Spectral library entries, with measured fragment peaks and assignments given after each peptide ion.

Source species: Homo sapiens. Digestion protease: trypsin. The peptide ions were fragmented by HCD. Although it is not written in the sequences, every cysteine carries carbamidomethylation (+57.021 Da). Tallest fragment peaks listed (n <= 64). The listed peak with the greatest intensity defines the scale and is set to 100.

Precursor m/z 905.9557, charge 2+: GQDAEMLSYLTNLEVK
110.072,"5"
129.067,"5"
129.103,"4" y(1)-H2O
130.087,"5" y(1)-NH3
147.114,"11" y(1)
159.078,"6" internal DA-CO
169.062,"14" b(2)-NH3
186.089,"26" b(2)
187.073,"12" internal DA
201.089,"7" internal AE
212.105,"6"
216.100,"5" internal TN
228.137,"6" internal NL
244.095,"6" internal QD
246.183,"14" y(2)
284.090,"16" b(3)-NH3
298.106,"5" internal DAE-H2O
301.117,"37" b(3)
315.133,"5" internal QDA
316.117,"28" internal DAE
317.127,"4"
329.185,"5" internal LTN
332.130,"6" internal AEM
337.116,"4"
355.127,"13" b(4)-NH3
357.217,"11" y(3)-H2O
372.155,"11" b(4)
375.228,"10" y(3)
395.123,"5"
412.150,"5"
447.159,"10" internal DAEM
458.236,"6"
466.160,"6"
483.184,"6" b(5)-H2O
488.312,"10" y(4)
501.197,"10" b(5)
518.343,"5"
539.214,"8"
551.262,"5"
556.240,"4"
560.243,"7"
569.263,"5"
602.356,"18" y(5)
632.236,"8" b(6)
664.351,"4"
692.372,"5"
700.304,"5"
703.406,"38" y(6)
745.324,"7" b(7)
779.377,"8"
804.394,"5"
816.493,"29" y(7)
878.447,"11"
975.524,"9"
979.555,"40" y(8)
991.536,"5"
1048.563,"6"
1066.588,"100" y(9)
1179.675,"55" y(10)
1310.716,"38" y(11)
1439.754,"20" y(12)
1510.804,"7" y(13)
1625.832,"7" y(14)
1626.812,"7"
Probability: 0.99

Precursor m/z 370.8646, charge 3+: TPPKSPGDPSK
110.071,"11"
115.087,"6"
119.049,"9"
127.087,"7" internal PG-CO
129.102,"91" y(1)-H2O
130.086,"19" y(1)-NH3
131.118,"6"
136.076,"80"
147.044,"6"
147.113,"29" y(1)
153.103,"12"
155.082,"6" internal PG
155.118,"13"
157.097,"11" y(3)-H2O(2+)
158.093,"6"
171.113,"59" a(2)
175.119,"16"
183.113,"13"
185.092,"24" internal SP
199.108,"16" b(2)
213.087,"15" internal DP
216.134,"11" y(2)-H2O
221.104,"9"
226.155,"47" internal PK
234.145,"25" y(2)
244.129,"5"
244.166,"38"
249.099,"10"
249.160,"9"
267.000,"10"
270.109,"12" internal PGD
284.125,"6"
285.010,"11"
295.177,"7"
312.156,"12"
313.188,"30" y(3)-H2O
321.167,"6"
323.208,"5" internal PPK
331.198,"100" y(3)
341.182,"6"
355.070,"17"
357.141,"18" internal SPGD
383.193,"8"
385.257,"7"
398.167,"6"
410.240,"5" internal PPKS
429.246,"18"
439.230,"10"
456.744,"7" y(9)(2+)
466.277,"6"
485.235,"11" y(5)-H2O
503.246,"9" y(5)
558.287,"9"
564.280,"6"
567.326,"15"
582.289,"25" y(6)-H2O
600.299,"35" y(6)
615.311,"8"
641.326,"21"
669.319,"9" y(7)-H2O
679.342,"13"
687.331,"43" y(7)
704.386,"11"
815.426,"11" y(8)
Probability: 0.99

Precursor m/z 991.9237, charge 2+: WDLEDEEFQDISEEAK
120.080,"15" immonium F
129.102,"19" y(1)-H2O
130.065,"47"
132.080,"10"
147.112,"8" y(1)
159.091,"43" immonium W
169.076,"6"
170.059,"19"
198.126,"5"
199.071,"7" internal SE-H2O
200.138,"7" y(2)-H2O
201.122,"22" y(2)-NH3
202.086,"9"
214.097,"18"
215.080,"9"
217.081,"18" internal SE
218.149,"32" y(2)
229.117,"18" internal DL
241.081,"6" internal EE-H2O
243.133,"21" internal LE
245.076,"18" internal ED
256.105,"6"
259.091,"6" internal EE
274.117,"6" a(2)
285.085,"92"
302.112,"97" b(2)
328.113,"6" internal SEE-H2O
329.179,"24" y(3)-H2O
342.180,"5"
346.124,"6" internal SEE
347.190,"18" y(3)
356.107,"15" internal EDE-H2O
358.159,"16" internal DLE
370.175,"24"
374.118,"23" internal EDE
391.157,"9" internal FQD
398.169,"19"
415.196,"24" b(3)
417.163,"6" internal SEEA
458.222,"10" y(4)-H2O
476.234,"23" y(4)
481.208,"6"
499.215,"19"
527.210,"8"
544.237,"6" b(4)
545.249,"8" y(5)-H2O
563.264,"100" y(5)
642.237,"25"
676.345,"58" y(6)
791.376,"64" y(7)
902.409,"35" y(8)-NH3
919.424,"31" y(8)
1066.500,"73" y(9)
1177.533,"6" y(10)-H2O
1178.522,"18" y(10)-NH3
1195.541,"38" y(10)
1306.230,"6"
1307.579,"6"
1324.582,"23" y(11)
1325.880,"8"
1439.624,"46"
1440.609,"19"
1568.640,"10" y(13)
1573.617,"7"
Probability: 0.99